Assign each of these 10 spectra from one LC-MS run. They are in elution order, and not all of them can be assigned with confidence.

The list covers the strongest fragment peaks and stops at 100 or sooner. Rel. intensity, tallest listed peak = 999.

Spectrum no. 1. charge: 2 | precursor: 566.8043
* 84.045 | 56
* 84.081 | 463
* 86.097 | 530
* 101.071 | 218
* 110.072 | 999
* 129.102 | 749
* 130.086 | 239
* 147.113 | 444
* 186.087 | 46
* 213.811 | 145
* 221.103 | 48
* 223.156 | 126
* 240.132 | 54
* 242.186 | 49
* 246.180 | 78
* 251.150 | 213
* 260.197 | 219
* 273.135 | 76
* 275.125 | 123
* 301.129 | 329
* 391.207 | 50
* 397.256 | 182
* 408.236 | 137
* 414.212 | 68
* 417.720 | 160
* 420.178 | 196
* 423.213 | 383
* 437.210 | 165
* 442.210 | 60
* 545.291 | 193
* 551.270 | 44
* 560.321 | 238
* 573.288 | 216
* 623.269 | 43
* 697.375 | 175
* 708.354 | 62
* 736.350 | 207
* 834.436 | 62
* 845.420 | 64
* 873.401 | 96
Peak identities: [(147.113, "y1 +K"), (260.197, "y2 +L"), (397.256, "y3 +H"), (560.321, "y4 +Y"), (697.375, "y5 +H"), (834.436, "y6 +H"), (417.720, "y6^2"), (573.288, "b5"), (736.350, "b6 +Y"), (873.401, "b7 +H"), (437.210, "b7^2"), (129.102, "y1-H2O"), (130.086, "y1-NH3"), (242.186, "y2-H2O"), (545.291, "a5"), (708.354, "a6"), (845.420, "a7"), (186.087, "internal-GQ"), (223.156, "internal-HL-CO"), (251.150, "internal-HL"), (273.135, "internal-HY-CO"), (275.125, "internal-HH"), (301.129, "internal-HY"), (414.212, "internal-YHL"), (551.270, "internal-HYHL"), (84.045, "immonium Q-NH3"), (84.081, "immonium K-NH3"), (86.097, "immonium L/I"), (101.071, "immonium Q"), (110.072, "immonium H")]
Matches:
* LGQHHYHLK (confidence 0.99)

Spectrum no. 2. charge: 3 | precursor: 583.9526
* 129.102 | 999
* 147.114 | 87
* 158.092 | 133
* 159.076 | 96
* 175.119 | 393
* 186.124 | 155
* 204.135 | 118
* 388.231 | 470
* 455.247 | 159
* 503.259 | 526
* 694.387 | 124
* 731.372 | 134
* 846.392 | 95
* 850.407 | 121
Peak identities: [(175.119, "y1 +R"), (388.231, "y4 +AAA"), (503.259, "y5 +D"), (731.372, "y7 +DL"), (846.392, "y8 +D"), (186.124, "b2 +GK"), (158.092, "y1-NH3")]
Matches:
* GKLKDM(ox)NTDDLDAAAR (confidence 0.45)
* GKLKDM(ox)NTDDIDAAAR (confidence 0.45)

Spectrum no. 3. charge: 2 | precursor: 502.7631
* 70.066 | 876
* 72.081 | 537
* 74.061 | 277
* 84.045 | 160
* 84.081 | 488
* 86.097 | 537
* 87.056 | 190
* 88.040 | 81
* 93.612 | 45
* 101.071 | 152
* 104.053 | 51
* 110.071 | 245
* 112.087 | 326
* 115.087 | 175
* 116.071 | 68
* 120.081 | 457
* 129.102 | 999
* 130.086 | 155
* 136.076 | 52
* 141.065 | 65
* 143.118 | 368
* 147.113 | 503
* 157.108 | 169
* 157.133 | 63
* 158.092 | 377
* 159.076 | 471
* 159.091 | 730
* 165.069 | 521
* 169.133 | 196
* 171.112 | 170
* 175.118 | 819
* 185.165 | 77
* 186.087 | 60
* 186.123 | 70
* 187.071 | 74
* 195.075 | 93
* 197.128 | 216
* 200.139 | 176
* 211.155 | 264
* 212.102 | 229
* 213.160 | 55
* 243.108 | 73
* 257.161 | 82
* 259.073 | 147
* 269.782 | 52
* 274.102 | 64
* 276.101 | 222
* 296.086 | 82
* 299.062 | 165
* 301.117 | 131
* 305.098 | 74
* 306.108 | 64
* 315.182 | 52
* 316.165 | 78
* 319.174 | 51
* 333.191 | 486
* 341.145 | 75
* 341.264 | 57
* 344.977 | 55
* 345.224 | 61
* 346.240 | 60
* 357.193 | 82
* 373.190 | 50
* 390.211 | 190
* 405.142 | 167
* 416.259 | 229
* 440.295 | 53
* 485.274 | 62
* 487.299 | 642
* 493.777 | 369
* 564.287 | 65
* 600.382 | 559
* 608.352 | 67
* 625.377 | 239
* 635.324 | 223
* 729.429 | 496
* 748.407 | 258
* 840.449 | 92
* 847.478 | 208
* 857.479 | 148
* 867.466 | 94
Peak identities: [(175.118, "y1 +R"), (345.224, "y3 +AV"), (416.259, "y4 +A"), (487.299, "y5 +A"), (600.382, "y6 +I"), (729.429, "y7 +E"), (857.479, "y8 +Q"), (276.101, "b2 +M(ox)Q"), (405.142, "b3 +E"), (157.108, "y1-H2O"), (158.092, "y1-NH3"), (257.161, "y2-NH3"), (840.449, "y8-NH3"), (212.102, "b2-CH4SO"), (259.073, "b2-NH3"), (341.145, "b3-CH4SO"), (72.081, "immonium V"), (84.045, "immonium E-H2O"), (86.097, "immonium L/I"), (101.071, "immonium Q"), (104.053, "immonium M"), (112.087, "immonium R-NH3")]
Matches:
* M(ox)QEIAAAVR (confidence 0.99)
Probably co-isolated: RVIAANFGR, charge 2, m/z 502.29; its peaks: b4 440.295, y5 564.287, b6 625.377, y6 635.324, y7 748.407, y8 847.478

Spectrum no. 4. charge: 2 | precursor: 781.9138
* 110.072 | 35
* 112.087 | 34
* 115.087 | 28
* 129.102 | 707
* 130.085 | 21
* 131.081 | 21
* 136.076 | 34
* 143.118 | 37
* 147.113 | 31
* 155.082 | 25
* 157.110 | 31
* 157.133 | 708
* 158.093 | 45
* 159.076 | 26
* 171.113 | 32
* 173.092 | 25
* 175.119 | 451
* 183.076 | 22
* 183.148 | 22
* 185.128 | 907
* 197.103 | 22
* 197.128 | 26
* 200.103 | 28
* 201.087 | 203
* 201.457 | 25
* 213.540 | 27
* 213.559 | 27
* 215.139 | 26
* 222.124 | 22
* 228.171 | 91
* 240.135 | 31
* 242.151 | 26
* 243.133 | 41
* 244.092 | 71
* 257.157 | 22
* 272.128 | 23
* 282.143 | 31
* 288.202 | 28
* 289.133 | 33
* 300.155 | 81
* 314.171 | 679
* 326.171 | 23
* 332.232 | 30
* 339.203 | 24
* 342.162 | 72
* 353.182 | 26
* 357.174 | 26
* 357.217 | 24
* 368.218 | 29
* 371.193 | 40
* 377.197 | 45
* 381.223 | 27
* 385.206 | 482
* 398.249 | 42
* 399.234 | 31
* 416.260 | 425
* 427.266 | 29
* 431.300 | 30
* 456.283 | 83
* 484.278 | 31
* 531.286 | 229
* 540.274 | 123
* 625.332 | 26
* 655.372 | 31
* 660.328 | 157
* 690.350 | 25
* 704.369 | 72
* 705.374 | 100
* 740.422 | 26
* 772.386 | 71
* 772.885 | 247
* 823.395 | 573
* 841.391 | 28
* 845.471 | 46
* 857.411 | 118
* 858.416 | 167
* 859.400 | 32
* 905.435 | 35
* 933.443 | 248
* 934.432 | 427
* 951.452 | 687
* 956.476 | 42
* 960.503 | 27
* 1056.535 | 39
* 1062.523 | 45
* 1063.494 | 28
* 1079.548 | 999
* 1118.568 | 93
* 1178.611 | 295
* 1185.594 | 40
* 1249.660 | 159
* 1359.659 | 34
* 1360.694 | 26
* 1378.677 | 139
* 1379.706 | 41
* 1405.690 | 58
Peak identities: [(175.119, "y1 +R"), (288.202, "y2 +I"), (416.260, "y3 +Q"), (531.286, "y4 +D"), (660.328, "y5 +E"), (823.395, "y6 +Y"), (951.452, "y7 +Q"), (1079.548, "y8 +K"), (540.274, "y8^2"), (1178.611, "y9 +V"), (1249.660, "y10 +A"), (625.332, "y10^2"), (1378.677, "y11 +E"), (185.128, "b2 +AL"), (314.171, "b3 +E"), (385.206, "b4 +A"), (484.278, "b5 +V"), (740.422, "b7 +KQ"), (157.110, "y1-H2O"), (158.093, "y1-NH3"), (398.249, "y3-H2O"), (399.234, "y3-NH3"), (933.443, "y7-H2O"), (934.432, "y7-NH3"), (1062.523, "y8-NH3"), (1360.694, "y11-H2O"), (157.133, "a2"), (456.283, "a5"), (143.118, "internal-AV-CO"), (171.113, "internal-AV"), (173.092, "internal-EA-CO"), (183.076, "internal-EA-H2O"), (201.087, "internal-EA"), (215.139, "internal-LE-CO"), (228.171, "internal-VK"), (242.151, "internal-QI"), (243.133, "internal-LE"), (244.092, "internal-DQ"), (282.143, "internal-EAV-H2O"), (300.155, "internal-EAV"), (357.174, "internal-DQI"), (427.266, "internal-AVKQ"), (112.087, "immonium R-NH3"), (136.076, "immonium Y")]
Matches:
* ALEAVKQYEDQIR (confidence 0.99)

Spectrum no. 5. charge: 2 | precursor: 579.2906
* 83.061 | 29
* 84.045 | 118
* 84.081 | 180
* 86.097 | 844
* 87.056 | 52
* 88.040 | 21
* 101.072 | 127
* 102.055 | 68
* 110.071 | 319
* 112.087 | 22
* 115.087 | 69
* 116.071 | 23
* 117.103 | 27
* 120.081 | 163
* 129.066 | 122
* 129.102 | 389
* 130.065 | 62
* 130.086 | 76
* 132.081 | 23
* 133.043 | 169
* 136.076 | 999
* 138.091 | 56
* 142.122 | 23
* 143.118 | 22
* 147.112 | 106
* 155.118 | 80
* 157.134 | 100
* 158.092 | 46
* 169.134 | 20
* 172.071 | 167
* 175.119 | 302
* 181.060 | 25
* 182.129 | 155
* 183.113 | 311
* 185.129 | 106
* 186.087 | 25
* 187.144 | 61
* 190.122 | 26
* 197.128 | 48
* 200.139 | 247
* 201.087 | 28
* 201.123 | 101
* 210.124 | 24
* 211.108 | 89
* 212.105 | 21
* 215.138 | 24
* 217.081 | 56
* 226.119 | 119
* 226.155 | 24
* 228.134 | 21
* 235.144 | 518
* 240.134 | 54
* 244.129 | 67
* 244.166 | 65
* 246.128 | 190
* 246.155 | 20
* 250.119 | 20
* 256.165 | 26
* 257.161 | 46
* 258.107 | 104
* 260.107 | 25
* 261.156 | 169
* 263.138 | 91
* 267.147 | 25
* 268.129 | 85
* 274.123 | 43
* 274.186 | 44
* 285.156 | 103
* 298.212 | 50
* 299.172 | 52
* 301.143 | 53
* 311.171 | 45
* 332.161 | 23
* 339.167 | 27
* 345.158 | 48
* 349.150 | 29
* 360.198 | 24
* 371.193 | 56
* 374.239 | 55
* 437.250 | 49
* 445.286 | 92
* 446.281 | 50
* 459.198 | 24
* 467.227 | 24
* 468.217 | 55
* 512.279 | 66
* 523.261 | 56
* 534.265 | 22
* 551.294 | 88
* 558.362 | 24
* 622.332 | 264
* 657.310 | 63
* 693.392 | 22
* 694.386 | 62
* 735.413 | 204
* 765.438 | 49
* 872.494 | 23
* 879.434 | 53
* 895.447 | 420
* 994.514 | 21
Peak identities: [(175.119, "y1 +R"), (274.186, "y2 +V"), (437.250, "y3 +Y"), (551.294, "y4 +N"), (622.332, "y5 +A"), (735.413, "y6 +L"), (895.447, "y7 +C(cam)"), (994.514, "y8 +V"), (263.138, "b2 +YV"), (158.092, "y1-NH3"), (257.161, "y2-NH3"), (534.265, "y4-NH3"), (235.144, "a2"), (299.172, "internal-LAN"), (345.158, "internal-C(cam)LA"), (349.150, "internal-ANY"), (86.097, "immonium L/I"), (87.056, "immonium N"), (112.087, "immonium R-NH3"), (133.043, "immonium C(cam)"), (136.076, "immonium Y")]
Matches:
* YVC(cam)LANYVR (confidence 0.99)

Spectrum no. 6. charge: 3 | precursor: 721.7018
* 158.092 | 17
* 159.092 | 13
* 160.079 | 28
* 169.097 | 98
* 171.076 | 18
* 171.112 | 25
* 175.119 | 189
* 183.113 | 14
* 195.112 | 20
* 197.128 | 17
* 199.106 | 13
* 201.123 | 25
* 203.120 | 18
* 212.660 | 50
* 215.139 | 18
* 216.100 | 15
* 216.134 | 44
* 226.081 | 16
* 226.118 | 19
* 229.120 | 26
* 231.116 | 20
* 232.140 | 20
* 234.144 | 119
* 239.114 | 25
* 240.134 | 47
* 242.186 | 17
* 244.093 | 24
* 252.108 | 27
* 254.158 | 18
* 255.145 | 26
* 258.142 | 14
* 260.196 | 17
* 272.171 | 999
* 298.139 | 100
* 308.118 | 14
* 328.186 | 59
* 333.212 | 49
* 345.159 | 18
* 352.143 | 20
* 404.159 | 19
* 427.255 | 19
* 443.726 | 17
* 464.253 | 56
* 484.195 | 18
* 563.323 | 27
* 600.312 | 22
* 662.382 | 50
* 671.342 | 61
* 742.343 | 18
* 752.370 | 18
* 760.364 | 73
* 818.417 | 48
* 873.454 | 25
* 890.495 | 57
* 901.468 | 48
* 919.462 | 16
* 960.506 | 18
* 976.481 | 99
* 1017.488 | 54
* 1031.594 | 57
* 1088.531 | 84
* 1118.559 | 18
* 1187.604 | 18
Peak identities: [(175.119, "y1 +R"), (272.171, "y2 +P"), (600.312, "y5 +NVD"), (671.342, "y6 +A"), (818.417, "y7 +F"), (919.462, "y8 +T"), (976.481, "y9 +G"), (258.142, "b2 +KE"), (760.364, "b7"), (873.454, "b8 +I"), (1017.488, "b10 +SG"), (1088.531, "b11 +A"), (1187.604, "b12 +V"), (158.092, "y1-NH3"), (254.158, "y2-H2O"), (255.145, "y2-NH3"), (901.468, "y8-H2O"), (240.134, "b2-H2O"), (742.343, "b7-H2O"), (171.112, "internal-VA"), (183.113, "internal-IS-H2O"), (201.123, "internal-IS"), (216.100, "internal-SGA"), (229.120, "internal-EV"), (345.159, "internal-C(cam)AI"), (404.159, "internal-ATC(cam)A")]
Matches:
* KEVATC(cam)AISGAVGTFANVDPR (confidence 0.99)

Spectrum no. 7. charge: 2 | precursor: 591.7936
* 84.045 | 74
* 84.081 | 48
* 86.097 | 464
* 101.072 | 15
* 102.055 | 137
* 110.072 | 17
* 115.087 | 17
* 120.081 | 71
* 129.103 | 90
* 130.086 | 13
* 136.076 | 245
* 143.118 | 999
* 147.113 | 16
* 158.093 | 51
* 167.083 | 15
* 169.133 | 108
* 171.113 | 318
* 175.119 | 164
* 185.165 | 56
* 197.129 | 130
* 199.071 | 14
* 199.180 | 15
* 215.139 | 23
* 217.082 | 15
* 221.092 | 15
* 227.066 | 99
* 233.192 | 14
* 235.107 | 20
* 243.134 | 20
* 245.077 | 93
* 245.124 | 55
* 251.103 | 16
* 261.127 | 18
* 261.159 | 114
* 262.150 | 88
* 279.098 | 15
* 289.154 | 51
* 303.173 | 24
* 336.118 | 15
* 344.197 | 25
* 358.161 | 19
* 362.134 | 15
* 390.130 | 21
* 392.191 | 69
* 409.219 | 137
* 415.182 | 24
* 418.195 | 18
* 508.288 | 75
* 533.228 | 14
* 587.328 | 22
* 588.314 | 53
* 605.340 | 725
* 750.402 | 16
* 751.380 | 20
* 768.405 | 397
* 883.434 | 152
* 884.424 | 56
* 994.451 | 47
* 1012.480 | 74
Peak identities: [(175.119, "y1 +R"), (262.150, "y2 +S"), (409.219, "y3 +F"), (508.288, "y4 +V"), (605.340, "y5 +P"), (303.173, "y5^2"), (768.405, "y6 +Y"), (883.434, "y7 +D"), (1012.480, "y8 +E"), (171.113, "b2 +GL"), (415.182, "b4 +ED"), (158.093, "y1-NH3"), (245.124, "y2-NH3"), (392.191, "y3-NH3"), (587.328, "y5-H2O"), (588.314, "y5-NH3"), (751.380, "y6-NH3"), (143.118, "a2"), (169.133, "internal-PV-CO"), (197.129, "internal-PV"), (215.139, "internal-LE-CO"), (217.082, "internal-ED-CO"), (227.066, "internal-ED-H2O"), (235.107, "internal-FS"), (243.134, "internal-LE"), (245.077, "internal-ED"), (251.103, "internal-DY-CO"), (279.098, "internal-DY"), (344.197, "internal-PVF"), (358.161, "internal-LED"), (84.045, "immonium E-H2O"), (86.097, "immonium L/I"), (102.055, "immonium E"), (120.081, "immonium F"), (136.076, "immonium Y")]
Matches:
* GLEDYPVFSR (confidence 0.99)

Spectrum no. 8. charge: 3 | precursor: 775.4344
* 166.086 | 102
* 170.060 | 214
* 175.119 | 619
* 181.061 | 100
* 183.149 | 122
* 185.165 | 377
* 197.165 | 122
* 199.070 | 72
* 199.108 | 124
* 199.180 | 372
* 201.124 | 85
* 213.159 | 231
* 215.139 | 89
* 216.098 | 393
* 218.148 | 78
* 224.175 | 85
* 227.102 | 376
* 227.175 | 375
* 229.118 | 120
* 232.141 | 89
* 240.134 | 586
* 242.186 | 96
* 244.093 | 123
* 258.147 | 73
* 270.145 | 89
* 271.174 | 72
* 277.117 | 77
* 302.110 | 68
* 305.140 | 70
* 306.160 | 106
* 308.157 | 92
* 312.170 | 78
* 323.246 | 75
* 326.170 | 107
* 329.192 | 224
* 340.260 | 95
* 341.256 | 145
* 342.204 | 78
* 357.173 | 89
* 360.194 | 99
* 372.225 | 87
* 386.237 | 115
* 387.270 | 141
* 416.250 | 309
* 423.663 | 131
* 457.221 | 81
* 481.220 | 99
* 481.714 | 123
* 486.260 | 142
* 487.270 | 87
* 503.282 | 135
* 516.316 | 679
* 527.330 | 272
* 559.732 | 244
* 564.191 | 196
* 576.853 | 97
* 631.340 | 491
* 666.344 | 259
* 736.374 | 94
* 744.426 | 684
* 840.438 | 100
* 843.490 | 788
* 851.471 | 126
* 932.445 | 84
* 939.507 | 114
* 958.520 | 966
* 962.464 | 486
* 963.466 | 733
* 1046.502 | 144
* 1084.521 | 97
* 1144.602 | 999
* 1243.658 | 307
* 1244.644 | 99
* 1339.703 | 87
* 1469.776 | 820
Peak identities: [(175.119, "y1 +R"), (387.270, "y3 +VI"), (516.316, "y4 +E"), (631.340, "y5 +D"), (744.426, "y6 +L"), (843.490, "y7 +V"), (958.520, "y8 +D"), (1144.602, "y9 +W"), (1243.658, "y10 +V"), (1469.776, "y12 +PE"), (242.186, "b2 +KL"), (341.256, "b3 +V"), (271.174, "y2-NH3"), (224.175, "b2-H2O"), (323.246, "b3-H2O"), (185.165, "internal-LV-CO"), (199.108, "internal-PE-CO"), (201.124, "internal-VE-CO"), (213.159, "internal-LV"), (227.102, "internal-PE"), (229.118, "internal-VE"), (326.170, "internal-PEV"), (342.204, "internal-LVE"), (386.237, "internal-KEK")]
Matches:
* KLVEKEKPEVWDVLDEVIR (confidence 0.99)

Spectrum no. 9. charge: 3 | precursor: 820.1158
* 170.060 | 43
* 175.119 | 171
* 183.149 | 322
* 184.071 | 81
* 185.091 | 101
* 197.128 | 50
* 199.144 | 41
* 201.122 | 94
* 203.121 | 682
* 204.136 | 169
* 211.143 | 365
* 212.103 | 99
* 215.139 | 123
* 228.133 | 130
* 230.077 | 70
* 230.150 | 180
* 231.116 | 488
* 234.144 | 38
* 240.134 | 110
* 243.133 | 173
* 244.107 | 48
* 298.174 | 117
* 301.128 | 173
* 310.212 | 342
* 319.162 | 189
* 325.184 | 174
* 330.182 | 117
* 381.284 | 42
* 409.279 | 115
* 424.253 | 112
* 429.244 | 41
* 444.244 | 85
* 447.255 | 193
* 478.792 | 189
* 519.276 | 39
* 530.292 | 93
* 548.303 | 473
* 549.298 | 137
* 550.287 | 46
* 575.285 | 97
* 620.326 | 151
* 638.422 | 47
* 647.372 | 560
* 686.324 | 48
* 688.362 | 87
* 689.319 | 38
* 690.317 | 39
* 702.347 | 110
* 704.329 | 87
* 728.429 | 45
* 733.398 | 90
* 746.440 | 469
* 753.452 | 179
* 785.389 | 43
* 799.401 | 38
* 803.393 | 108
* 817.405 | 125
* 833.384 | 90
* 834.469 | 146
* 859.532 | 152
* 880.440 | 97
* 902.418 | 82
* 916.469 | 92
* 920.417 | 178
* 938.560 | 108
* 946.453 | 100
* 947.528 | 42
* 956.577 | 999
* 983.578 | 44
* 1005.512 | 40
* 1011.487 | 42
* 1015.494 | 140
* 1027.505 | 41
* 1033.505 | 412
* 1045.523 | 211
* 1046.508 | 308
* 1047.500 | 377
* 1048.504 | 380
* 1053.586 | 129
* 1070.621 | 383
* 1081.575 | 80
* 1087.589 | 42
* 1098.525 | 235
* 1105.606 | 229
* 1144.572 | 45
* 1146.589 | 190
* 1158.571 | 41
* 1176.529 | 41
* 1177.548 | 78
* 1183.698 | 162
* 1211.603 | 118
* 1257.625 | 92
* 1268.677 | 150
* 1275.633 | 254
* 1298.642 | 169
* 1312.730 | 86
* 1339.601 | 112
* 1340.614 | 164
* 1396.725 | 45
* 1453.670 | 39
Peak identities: [(204.136, "y2 +GK"), (319.162, "y3 +D"), (447.255, "y4 +K"), (548.303, "y5 +T"), (647.372, "y6 +V"), (746.440, "y7 +V"), (859.532, "y8 +L"), (956.577, "y9 +P"), (478.792, "y9^2"), (1070.621, "y10 +N"), (1183.698, "y11 +I"), (231.116, "b2 +MV"), (330.182, "b3 +V"), (702.347, "b6 +EKD"), (833.384, "b7 +M"), (920.417, "b8 +S"), (1033.505, "b9 +L"), (1146.589, "b10 +L"), (1275.633, "b11 +E"), (429.244, "y4-H2O"), (530.292, "y5-H2O"), (728.429, "y7-H2O"), (938.560, "y9-H2O"), (1053.586, "y10-NH3"), (1105.606, "y20-H2O^2"), (902.418, "b8-H2O"), (1015.494, "b9-H2O"), (1257.625, "b11-H2O"), (203.121, "a2"), (1005.512, "a9"), (183.149, "internal-PL-CO"), (199.144, "internal-VV"), (201.122, "internal-SL"), (211.143, "internal-PL"), (212.103, "internal-NP"), (215.139, "internal-LE-CO"), (228.133, "internal-IN"), (230.150, "internal-TK"), (243.133, "internal-LE"), (310.212, "internal-PLV"), (325.184, "internal-INP"), (409.279, "internal-PLVV"), (424.253, "internal-NPLV"), (444.244, "internal-VTKD"), (638.422, "internal-PLVVTK")]
Matches:
* MVVEKDMSLLEINPLVVTKDGK (confidence 0.99)

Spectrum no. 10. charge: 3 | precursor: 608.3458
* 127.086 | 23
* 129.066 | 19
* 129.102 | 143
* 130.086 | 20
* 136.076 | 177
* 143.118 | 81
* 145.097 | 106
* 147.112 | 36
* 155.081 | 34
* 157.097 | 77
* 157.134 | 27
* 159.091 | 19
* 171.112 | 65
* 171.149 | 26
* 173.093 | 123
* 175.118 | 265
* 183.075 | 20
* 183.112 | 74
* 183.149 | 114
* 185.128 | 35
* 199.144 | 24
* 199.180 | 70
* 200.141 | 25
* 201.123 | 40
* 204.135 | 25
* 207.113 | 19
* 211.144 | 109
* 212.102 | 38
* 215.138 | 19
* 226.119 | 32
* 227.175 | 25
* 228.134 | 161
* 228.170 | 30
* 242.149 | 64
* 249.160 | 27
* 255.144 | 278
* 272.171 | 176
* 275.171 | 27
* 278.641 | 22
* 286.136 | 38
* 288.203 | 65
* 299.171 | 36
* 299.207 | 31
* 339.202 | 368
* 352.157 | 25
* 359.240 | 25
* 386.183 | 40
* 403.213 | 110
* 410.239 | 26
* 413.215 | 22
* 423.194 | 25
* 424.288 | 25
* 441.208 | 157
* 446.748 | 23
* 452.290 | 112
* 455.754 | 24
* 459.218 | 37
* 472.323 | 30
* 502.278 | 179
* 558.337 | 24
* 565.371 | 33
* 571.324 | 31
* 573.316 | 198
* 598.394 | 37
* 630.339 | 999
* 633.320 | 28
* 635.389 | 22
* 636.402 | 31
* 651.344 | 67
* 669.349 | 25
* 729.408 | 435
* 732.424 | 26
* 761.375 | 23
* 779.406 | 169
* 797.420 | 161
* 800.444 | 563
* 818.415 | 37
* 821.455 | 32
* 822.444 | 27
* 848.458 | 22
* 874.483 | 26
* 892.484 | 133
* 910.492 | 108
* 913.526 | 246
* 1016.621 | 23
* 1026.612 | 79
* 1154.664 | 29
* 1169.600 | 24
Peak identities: [(175.118, "y1 +R"), (272.171, "y2 +P"), (403.213, "y3 +M"), (502.278, "y4 +V"), (573.316, "y5 +A"), (630.339, "y6 +G"), (729.408, "y7 +V"), (800.444, "y8 +A"), (913.526, "y9 +L"), (1026.612, "y10 +I"), (1154.664, "y11 +Q"), (173.093, "b2 +AT"), (459.218, "b6"), (669.349, "b8 +PL"), (797.420, "b9 +Q"), (910.492, "b10 +I"), (255.144, "y2-NH3"), (386.183, "y3-NH3"), (155.081, "b2-H2O"), (212.102, "b3-H2O"), (441.208, "b6-H2O"), (651.344, "b8-H2O"), (779.406, "b9-H2O"), (892.484, "b10-H2O"), (145.097, "a2"), (129.102, "internal-VG-CO"), (143.118, "internal-AV-CO"), (157.097, "internal-VG"), (157.134, "internal-LA-CO"), (171.112, "internal-AV"), (183.149, "internal-PL-CO"), (185.128, "internal-LA"), (199.180, "internal-IL-CO"), (211.144, "internal-PL"), (226.119, "internal-GAP"), (227.175, "internal-IL"), (228.134, "internal-AVG"), (242.149, "internal-LQ"), (299.171, "internal-AVGA"), (339.202, "internal-PLQ"), (410.239, "internal-APLQ"), (565.371, "internal-PLQIL"), (636.402, "internal-PLQILA")]
Matches:
* ATGTGAPLQILAVGAVMPR (confidence 0.99)
Probably co-isolated: AGGVMNDDMIDAYIALR, charge 3, m/z 608.96; its peaks: b2 129.066, y2 288.203, y3 359.240, y4 472.323, y5 635.389, y7 821.455

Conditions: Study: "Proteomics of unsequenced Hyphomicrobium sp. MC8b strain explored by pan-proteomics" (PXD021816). Sampled organism(s): Hyphomicrobium sp. MC8b. Cell pellets lysed in LDS buffer with bead beating; short SDS-PAGE, single gel band in-gel trypsin digestion; nanoLC C18 90-min gradient on Q Exactive HF, Top20 data-dependent HCD, label-free quantification. Sample details: strain: MC8b; material: cells; medium: mineral minimal medium; time: exponential phase; genome: PRJEB40967. Protease: trypsin. Instrument | Q Exactive HF.